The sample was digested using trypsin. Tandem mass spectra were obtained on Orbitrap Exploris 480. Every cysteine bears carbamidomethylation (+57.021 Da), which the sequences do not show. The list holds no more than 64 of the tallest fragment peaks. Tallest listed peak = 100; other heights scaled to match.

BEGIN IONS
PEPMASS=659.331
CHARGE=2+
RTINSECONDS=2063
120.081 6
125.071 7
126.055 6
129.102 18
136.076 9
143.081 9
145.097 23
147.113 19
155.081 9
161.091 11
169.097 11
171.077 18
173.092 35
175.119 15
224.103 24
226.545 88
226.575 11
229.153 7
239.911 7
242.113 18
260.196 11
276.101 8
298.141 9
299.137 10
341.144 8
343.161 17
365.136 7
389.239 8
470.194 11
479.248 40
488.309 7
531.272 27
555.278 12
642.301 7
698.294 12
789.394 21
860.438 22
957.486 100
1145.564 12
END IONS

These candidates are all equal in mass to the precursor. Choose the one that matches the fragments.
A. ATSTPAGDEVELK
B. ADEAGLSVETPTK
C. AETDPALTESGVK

Option A. Per candidate, the matched b and y ions number 10 for A, 1 for B and 1 for C.

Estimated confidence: 0.99
Fragment annotation:
147.113 y1
260.196 y2
389.239 y3
488.309 y4
789.394 y7
860.438 y8
957.486 y9
479.248 y9²⁺
1145.564 y11
173.092 b2
129.102 y1-H2O
155.081 b2-H2O
242.113 b3-H2O
343.161 b4-H2O
145.097 a2
169.097 int. PA
341.144 int. PAGD